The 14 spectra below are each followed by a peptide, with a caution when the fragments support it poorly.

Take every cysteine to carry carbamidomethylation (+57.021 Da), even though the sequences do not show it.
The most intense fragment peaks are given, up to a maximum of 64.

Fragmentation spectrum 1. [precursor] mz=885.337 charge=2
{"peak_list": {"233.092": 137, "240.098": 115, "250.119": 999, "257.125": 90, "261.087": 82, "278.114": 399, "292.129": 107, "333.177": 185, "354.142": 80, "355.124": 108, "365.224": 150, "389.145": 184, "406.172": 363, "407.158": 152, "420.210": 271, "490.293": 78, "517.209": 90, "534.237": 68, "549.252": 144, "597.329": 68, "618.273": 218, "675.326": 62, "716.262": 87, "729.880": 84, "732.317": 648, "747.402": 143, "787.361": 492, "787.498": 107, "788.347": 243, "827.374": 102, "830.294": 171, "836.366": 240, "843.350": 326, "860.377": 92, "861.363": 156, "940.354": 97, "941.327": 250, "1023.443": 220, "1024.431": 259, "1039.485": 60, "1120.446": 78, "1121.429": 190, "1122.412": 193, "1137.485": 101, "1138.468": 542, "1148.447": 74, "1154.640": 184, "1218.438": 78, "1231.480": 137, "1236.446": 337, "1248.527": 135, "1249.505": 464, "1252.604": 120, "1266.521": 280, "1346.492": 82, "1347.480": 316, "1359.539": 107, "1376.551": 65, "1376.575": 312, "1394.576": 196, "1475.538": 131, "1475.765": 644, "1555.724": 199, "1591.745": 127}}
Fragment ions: no assignments
Likeliest peptide: no reliable match

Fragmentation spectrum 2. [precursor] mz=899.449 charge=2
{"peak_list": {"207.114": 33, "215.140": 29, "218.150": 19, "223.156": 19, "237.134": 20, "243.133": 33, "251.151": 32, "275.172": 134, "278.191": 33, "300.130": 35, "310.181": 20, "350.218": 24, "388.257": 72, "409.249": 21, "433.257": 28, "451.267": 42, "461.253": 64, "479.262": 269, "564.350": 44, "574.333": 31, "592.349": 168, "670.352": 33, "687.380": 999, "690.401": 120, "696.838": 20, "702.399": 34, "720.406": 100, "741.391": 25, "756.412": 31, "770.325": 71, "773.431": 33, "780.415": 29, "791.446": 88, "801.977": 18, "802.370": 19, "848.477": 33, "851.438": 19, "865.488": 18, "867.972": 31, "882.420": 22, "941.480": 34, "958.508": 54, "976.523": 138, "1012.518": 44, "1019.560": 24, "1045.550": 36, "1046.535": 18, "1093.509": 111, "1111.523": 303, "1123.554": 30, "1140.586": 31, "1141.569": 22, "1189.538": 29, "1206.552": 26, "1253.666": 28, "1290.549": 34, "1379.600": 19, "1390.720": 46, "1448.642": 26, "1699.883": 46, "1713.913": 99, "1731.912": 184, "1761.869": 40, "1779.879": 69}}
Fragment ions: no assignments
Likeliest peptide: no peptide assigned

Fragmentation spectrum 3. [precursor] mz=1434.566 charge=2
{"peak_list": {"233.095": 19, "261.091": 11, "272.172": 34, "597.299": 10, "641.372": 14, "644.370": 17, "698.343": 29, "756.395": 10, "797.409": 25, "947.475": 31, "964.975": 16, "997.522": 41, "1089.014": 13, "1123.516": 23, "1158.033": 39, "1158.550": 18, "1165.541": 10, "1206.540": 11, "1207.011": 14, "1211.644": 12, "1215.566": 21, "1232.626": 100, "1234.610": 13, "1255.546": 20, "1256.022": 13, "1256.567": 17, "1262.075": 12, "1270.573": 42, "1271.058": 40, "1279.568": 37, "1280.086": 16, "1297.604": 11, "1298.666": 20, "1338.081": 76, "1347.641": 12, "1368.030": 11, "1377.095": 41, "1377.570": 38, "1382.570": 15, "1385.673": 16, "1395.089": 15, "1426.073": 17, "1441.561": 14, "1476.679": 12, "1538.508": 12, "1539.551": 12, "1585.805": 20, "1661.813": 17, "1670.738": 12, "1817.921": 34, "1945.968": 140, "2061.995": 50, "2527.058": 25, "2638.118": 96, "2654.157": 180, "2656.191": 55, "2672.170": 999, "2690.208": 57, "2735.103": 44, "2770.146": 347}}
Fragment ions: no assignments
Likeliest peptide: unassigned

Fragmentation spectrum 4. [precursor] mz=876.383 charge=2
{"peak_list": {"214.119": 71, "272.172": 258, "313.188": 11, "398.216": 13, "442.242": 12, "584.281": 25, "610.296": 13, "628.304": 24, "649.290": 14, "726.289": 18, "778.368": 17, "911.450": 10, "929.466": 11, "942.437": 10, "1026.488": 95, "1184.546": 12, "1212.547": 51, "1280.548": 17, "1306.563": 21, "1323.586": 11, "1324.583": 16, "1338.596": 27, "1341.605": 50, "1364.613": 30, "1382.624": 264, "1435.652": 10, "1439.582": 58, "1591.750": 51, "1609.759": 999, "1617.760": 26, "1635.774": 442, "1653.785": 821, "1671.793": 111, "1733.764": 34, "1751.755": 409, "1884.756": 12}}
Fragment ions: no assignments
Likeliest peptide: unidentified

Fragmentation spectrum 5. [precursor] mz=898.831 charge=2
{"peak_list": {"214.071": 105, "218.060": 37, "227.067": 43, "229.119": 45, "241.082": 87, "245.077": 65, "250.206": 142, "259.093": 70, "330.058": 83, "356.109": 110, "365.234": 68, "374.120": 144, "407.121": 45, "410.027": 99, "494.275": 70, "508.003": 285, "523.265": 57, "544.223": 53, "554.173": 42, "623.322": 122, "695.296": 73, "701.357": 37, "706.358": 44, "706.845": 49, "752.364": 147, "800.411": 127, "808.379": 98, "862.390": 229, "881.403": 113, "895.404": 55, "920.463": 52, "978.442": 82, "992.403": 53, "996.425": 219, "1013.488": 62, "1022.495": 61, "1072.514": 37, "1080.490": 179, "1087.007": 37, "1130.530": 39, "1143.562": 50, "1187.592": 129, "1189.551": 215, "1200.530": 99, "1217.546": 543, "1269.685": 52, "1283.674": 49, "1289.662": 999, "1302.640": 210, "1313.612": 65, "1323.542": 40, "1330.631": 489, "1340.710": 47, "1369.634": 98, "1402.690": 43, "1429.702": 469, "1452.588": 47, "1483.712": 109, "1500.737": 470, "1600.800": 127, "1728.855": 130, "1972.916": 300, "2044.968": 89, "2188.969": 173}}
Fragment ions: no assignments
Likeliest peptide: not identified

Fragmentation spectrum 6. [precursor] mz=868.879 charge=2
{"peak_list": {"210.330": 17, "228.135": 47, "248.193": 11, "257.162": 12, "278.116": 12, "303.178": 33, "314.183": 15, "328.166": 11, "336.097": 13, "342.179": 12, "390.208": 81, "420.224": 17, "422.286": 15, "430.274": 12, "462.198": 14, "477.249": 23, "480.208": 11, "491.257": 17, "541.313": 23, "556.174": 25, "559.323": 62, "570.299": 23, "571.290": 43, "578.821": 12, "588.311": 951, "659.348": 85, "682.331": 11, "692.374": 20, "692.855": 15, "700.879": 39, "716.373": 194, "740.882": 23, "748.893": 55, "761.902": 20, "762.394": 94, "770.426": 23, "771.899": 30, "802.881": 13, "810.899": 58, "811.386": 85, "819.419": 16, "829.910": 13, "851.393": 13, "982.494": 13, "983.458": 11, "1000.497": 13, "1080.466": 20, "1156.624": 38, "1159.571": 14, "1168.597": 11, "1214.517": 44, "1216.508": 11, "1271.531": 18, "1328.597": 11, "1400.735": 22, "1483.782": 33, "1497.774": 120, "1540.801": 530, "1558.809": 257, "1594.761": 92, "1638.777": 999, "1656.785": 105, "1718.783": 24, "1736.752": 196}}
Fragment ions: no assignments
Likeliest peptide: unknown

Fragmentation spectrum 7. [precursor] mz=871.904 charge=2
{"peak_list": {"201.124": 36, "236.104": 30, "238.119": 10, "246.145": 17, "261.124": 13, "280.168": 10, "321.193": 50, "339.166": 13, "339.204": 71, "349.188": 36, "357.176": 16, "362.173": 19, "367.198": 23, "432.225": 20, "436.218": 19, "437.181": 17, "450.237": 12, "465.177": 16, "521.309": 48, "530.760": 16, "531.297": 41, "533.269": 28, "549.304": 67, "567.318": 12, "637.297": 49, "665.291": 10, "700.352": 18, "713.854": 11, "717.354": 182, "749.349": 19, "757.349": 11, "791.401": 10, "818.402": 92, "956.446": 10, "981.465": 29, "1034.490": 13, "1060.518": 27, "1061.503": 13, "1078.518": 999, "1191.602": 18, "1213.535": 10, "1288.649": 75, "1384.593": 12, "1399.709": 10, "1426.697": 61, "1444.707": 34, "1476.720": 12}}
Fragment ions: no assignments
Likeliest peptide: unassigned

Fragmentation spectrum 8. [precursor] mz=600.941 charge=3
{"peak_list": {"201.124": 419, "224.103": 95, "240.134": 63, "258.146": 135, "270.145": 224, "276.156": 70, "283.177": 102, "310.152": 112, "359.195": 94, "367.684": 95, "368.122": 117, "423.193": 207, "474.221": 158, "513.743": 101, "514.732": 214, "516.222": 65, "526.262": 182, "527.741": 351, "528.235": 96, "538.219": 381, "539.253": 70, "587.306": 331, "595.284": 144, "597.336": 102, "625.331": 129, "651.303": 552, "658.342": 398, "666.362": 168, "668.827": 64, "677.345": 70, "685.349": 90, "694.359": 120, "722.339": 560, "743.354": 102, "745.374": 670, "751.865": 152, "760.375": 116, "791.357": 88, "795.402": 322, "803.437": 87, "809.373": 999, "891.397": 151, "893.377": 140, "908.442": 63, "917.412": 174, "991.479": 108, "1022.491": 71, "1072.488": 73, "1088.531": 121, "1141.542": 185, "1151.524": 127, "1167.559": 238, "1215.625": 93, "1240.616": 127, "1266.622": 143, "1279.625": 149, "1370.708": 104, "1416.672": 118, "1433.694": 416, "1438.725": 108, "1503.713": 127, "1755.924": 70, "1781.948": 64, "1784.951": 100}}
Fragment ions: no assignments
Likeliest peptide: unidentified

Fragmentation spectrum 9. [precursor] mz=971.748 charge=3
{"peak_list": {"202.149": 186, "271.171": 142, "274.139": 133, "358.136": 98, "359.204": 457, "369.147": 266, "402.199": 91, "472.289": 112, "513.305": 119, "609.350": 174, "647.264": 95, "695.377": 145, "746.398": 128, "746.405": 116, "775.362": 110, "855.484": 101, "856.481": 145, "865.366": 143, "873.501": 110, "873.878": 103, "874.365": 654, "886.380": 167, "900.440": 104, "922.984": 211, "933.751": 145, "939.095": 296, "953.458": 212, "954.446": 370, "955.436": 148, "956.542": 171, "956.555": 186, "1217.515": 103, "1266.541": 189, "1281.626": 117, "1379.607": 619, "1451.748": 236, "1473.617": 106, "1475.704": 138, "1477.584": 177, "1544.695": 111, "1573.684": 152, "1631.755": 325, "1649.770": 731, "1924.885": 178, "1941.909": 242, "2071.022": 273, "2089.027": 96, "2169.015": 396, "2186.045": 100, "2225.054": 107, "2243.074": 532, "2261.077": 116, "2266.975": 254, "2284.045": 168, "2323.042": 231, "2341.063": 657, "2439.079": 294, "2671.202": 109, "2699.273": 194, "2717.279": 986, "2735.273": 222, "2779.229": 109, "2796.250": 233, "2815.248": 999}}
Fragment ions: no assignments
Likeliest peptide: no confident match

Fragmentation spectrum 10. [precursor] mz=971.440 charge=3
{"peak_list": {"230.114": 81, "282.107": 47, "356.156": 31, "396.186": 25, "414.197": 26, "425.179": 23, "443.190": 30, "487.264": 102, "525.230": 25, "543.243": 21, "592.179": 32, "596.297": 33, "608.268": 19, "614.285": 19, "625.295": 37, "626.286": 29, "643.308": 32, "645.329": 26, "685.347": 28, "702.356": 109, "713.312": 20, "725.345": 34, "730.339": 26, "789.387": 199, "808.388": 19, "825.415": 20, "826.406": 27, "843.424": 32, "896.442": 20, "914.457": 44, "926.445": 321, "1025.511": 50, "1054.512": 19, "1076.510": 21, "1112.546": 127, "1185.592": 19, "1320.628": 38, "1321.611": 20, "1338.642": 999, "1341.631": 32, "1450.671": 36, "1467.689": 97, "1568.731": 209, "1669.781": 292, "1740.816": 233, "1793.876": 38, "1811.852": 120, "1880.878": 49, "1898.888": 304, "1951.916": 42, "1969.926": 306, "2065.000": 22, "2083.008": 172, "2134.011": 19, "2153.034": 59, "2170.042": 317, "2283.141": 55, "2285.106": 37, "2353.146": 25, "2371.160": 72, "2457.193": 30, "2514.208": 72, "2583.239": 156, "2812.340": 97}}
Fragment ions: no assignments
Likeliest peptide: no confident match

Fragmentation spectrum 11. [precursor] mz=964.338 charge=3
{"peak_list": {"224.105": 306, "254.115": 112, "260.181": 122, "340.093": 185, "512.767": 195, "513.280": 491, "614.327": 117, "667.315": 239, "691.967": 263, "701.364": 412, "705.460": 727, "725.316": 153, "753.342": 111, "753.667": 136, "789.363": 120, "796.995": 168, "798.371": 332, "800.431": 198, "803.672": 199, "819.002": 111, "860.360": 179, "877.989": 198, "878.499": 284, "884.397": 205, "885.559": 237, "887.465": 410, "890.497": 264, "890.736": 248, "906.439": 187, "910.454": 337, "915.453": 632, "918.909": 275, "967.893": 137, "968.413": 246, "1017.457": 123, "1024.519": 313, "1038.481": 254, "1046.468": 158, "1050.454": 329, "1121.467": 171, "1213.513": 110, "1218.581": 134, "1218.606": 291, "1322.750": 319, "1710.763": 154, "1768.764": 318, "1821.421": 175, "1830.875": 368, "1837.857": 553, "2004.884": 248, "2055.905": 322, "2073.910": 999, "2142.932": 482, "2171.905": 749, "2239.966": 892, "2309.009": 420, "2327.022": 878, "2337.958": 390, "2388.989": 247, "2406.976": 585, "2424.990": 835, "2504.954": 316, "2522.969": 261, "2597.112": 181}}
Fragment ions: no assignments
Likeliest peptide: unknown

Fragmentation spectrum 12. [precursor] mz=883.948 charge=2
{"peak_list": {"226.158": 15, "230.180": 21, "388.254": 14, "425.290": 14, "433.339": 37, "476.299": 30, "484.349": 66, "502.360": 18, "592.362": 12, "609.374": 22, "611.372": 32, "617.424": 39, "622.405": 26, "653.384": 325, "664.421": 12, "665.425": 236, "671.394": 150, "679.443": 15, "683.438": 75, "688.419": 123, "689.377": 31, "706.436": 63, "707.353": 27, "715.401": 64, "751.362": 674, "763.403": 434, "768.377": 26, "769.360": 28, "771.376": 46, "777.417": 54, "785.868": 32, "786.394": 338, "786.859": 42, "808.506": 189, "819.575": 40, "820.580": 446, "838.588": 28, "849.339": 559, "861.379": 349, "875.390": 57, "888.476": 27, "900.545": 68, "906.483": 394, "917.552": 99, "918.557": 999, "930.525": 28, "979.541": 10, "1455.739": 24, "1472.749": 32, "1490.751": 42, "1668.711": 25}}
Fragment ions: no assignments
Likeliest peptide: not identified

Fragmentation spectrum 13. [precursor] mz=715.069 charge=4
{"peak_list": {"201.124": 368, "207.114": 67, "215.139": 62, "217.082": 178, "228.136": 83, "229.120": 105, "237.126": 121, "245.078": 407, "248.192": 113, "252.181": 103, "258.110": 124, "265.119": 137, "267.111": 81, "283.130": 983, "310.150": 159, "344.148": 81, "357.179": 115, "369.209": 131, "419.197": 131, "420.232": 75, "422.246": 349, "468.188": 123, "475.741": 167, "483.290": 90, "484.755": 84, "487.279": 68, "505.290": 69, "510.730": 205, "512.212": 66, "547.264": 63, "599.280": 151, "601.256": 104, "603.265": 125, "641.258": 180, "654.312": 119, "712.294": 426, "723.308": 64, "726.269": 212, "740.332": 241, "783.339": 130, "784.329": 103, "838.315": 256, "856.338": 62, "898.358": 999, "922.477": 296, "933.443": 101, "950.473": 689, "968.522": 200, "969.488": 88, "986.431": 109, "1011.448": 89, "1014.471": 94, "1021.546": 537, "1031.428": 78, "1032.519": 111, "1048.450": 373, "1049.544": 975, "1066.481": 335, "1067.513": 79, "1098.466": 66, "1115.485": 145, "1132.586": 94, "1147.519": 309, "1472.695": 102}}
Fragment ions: no assignments
Likeliest peptide: no peptide assigned

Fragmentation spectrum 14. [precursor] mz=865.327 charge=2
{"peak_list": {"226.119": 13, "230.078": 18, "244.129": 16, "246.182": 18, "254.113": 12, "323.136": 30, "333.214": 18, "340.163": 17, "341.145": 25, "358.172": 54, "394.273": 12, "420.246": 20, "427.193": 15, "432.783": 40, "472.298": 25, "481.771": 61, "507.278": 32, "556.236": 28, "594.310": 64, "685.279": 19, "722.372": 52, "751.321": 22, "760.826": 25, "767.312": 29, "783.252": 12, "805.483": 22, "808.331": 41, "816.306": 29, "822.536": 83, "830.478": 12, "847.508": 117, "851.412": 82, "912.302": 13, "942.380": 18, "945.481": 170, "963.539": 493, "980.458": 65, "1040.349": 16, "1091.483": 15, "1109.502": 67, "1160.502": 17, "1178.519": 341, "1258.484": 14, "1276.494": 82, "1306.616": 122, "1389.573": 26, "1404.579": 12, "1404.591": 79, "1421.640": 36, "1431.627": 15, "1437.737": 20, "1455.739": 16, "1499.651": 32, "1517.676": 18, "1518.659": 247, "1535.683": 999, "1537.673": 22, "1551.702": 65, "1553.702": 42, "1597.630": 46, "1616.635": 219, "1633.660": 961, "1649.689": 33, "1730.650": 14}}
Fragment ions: no assignments
Likeliest peptide: unidentified

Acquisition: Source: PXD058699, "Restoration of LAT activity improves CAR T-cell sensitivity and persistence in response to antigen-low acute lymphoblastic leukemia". The sample analysed here came from Homo sapiens. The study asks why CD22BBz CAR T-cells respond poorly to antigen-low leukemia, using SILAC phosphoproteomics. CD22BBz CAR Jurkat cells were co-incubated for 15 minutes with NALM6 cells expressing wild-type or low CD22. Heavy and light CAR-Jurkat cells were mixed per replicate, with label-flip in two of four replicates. Digestion: trypsin. The measurements were made on Q Exactive HF-X. These are deconvoluted peaks, so an ion of higher charge, the precursor included, can appear at its 1+ m/z.